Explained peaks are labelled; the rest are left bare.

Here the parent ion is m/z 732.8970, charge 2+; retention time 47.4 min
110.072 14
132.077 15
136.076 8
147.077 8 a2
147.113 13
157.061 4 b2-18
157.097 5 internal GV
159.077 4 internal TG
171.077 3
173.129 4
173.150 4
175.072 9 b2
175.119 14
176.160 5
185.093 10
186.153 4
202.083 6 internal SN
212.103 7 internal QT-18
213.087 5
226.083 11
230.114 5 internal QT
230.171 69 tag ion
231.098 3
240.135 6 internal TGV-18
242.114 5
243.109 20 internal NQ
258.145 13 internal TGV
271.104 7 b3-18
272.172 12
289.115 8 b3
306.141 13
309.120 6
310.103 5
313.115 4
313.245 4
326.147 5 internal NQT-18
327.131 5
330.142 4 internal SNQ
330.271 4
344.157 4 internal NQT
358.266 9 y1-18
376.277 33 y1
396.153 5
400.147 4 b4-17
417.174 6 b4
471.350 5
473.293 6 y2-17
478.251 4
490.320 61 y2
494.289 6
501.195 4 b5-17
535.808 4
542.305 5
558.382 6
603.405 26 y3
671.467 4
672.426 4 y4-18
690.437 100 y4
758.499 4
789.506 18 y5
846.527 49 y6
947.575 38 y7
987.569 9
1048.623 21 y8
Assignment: SSNQTTGVSINK[TMT6plex]
Probability correct: 99%
Molecular formula: C57[13C]4H106N17[15N]O23; Monoisotopic mass: 1463.7783 Da; Mass error: +0.8 ppm; Intensity explained: 71%; Protein's organism: Drosophila melanogaster; Neutral mass: 1463.779 Da

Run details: Sample organism: Drosophila melanogaster. Sample conditions: extract: iPOND streptavidin pull-down of EdU-labelled nascent chromatin; multiplexed conditions: EdU pulse and thymidine chase replicates. Enzymatic digestion was performed using trypsin. Which fragmentation method? HCD.